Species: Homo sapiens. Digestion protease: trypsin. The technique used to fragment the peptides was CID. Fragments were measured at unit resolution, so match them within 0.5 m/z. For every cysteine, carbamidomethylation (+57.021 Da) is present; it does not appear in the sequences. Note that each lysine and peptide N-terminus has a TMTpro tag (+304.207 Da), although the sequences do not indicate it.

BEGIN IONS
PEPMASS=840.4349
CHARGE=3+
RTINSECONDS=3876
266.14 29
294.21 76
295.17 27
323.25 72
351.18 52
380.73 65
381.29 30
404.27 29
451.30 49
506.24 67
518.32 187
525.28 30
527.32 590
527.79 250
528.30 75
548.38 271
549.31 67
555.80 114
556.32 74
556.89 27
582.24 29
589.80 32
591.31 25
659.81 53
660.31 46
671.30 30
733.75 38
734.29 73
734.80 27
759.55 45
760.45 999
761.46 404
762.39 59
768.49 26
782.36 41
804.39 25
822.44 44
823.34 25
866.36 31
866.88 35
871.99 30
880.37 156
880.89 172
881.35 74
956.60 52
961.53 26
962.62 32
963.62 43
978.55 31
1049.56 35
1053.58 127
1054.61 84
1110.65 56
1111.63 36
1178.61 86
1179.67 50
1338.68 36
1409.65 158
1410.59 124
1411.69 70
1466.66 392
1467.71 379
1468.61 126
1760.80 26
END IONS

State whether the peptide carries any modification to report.
No, there is none to report.

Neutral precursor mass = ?
2518.283 Da, from (m/z − 1.00728) × 3.

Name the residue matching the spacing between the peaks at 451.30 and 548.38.
Between the peaks lies a gap of 97.08, matching proline (P), for which the residue mass is 97.05.

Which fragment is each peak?
ion	m/z
y4(2+)	380.73
b1	404.27
y1	451.30
y7-H2O(2+)	518.32
y7(2+)	527.32
y2	548.38
y2+i	549.31
y8(2+)	555.80
y9(2+)	591.31
y10(2+)	671.30
b11(2+)	733.75
y4	760.45
y4+i	761.46
b12(2+)	782.36
b14(2+)	880.89
y6	956.60
b6-NH3	961.53
b6	978.55
b7	1049.56
y7	1053.58
y7+i	1054.61
y8	1110.65
y8+i	1111.63
b8	1178.61
b8+i	1179.67
b9	1338.68
b10	1409.65
b10+i	1410.59
b11	1466.66
b11+i	1467.71

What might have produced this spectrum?
VTDTQEAECAGPPVPDPK
Confidence: 0.99

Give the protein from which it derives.
Tetratricopeptide repeat protein 1 (TTC1, Q99614), residues 20 to 37.

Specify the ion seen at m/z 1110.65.
Assignment for m/z 1110.65: y8, i.e. the last 8 residues (GPPVPDPK), charge 1+.